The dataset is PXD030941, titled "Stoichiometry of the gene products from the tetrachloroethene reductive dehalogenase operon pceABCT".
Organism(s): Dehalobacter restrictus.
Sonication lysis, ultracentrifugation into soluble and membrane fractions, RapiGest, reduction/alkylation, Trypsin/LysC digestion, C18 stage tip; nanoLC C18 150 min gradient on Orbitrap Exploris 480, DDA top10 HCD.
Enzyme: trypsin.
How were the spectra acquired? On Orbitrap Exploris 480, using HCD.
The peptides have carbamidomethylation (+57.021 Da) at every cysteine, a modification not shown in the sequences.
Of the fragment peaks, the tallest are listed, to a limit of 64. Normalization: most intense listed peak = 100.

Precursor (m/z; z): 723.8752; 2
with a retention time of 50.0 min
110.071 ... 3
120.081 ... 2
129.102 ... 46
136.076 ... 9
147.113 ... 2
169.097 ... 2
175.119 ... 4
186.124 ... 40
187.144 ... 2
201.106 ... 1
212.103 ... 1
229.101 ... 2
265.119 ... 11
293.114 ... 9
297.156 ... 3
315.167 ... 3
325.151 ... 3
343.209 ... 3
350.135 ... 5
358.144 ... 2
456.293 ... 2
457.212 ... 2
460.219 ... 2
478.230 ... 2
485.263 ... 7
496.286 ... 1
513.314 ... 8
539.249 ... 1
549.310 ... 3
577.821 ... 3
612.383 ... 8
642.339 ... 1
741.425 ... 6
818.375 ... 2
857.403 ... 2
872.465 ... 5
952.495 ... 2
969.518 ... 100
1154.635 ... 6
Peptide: YEGKPMEVGPLAR [high]
Mods: none
Molecular formula: C64H103N17O19S
Calculated monoisotopic mass: 1445.7337 Da
Precursor error: +1.5 ppm
Matched intensity: 78%
Species: Dehalobacter restrictus
Observed mass: 1445.736 Da
Order not shown by the fragments: P10-A12
Labelled peaks: 136.076 [immonium Y] | 175.119 [y1] | 186.124 [GK internal] | 201.106 [PM-CO internal] | 229.101 [PM internal] | 265.119 [a2] | 293.114 [b2] | 297.156 [EGK-H2O internal] | 315.167 [EGK internal] | 350.135 [b3] | 358.144 [PME internal] | 456.293 [y4] | 457.212 [PMEV internal] | 460.219 [b4-H2O] | 478.230 [b4] | 485.263 [y9^2] | 496.286 [y5-NH3] | 513.314 [y5] | 549.310 [y10^2] | 577.821 [y11^2] | 612.383 [y6] | 642.339 [y12^2] | 741.425 [y7] | 872.465 [y8] | 952.495 [y9-NH3] | 969.518 [y9] | 1154.635 [y11]